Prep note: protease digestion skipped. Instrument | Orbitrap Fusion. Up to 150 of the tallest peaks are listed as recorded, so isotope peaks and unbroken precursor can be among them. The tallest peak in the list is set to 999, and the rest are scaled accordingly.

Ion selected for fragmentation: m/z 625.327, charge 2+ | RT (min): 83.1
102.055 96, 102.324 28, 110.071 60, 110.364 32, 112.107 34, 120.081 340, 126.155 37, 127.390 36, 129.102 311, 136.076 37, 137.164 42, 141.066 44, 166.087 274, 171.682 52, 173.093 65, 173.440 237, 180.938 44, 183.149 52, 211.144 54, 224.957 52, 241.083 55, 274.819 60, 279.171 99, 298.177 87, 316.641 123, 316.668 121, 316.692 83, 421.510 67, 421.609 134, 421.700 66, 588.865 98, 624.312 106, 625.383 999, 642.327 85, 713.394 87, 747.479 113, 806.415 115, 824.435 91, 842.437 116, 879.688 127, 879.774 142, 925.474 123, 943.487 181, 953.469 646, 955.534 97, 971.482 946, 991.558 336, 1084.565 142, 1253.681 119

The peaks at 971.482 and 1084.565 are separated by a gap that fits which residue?
A gap of 113.083 fits leucine or isoleucine (L/I), residue mass 113.084.

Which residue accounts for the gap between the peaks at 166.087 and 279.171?
A residue mass of 113.084, that of leucine or isoleucine (L/I), matches the observed gap of 113.084.

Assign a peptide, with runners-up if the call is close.
EELNRVTELF 0.99

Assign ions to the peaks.
971.482 (b8), 953.469 (b8-H2O), 120.081 (Imm-F), 991.558 (y8), 166.087 (y1), 943.487 (a8), 1084.565 (b9), 842.437 (b7), 279.171 (y2), 102.055 (a1), 824.435 (b7-H2O), 642.327 (b5), 241.083 (b2-H2O)

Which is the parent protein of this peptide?
Kinesin-like protein KIF11 (KIF11, P52732), residues 431 to 440.

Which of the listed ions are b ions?
b5, b7, b8 and b9.